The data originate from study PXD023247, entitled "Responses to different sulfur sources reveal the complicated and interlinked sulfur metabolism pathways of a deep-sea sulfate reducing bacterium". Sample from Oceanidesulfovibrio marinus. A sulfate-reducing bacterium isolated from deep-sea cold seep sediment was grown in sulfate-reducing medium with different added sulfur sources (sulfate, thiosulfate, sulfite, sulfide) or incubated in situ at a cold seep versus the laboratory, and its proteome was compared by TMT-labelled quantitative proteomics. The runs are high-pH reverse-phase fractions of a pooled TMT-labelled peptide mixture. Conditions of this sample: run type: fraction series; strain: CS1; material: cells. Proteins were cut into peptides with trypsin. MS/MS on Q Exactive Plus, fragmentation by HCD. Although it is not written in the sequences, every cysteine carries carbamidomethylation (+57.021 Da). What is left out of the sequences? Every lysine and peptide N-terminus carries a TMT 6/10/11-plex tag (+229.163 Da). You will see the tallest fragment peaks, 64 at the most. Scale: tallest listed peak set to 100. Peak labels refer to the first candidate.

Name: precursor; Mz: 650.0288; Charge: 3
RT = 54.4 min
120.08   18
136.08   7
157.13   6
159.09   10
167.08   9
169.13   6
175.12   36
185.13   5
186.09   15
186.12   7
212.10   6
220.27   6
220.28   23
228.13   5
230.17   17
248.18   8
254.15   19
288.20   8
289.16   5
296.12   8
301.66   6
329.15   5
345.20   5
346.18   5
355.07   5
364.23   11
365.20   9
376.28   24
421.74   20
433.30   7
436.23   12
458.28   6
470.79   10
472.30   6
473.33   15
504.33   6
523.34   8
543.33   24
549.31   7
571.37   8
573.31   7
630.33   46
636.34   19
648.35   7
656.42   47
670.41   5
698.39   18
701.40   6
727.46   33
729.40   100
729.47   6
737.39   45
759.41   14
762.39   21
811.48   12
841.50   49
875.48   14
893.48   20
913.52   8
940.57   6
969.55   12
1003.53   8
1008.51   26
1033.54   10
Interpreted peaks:
y1 +R	175.12
y2 +N	289.16
y3 +F	436.23
y4 +I	549.31
y5 +S	636.34
y6 +T	737.39
y8 +GV	893.48
y9 +D	1008.51
b2 +IE	472.30
b3 +A	543.33
b4 +L	656.42
b5 +A	727.46
b6 +N	841.50
b7 +V	940.57
y8-18	875.48
internal-NVD	329.15
imm F	120.08
intact tag	230.17
Best hit: IEALANVDGVTSIFNR
Certainty: secure
Calculated monoisotopic mass: 1947.0628 Da
Error: +0.9 ppm
Share of listed intensity explained: 41%
Backbone bonds with an ion: 13 of 15
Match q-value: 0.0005
Precursor neutral mass: 1947.065 Da
Apparently also in the isolation window: DEVGVLASALNNM(ox)VLR (3+), giving y2 288.20, b3 573.31, b4 630.33, y5 648.35, b5 729.40, y6 762.39, b7 913.52, y9 1033.54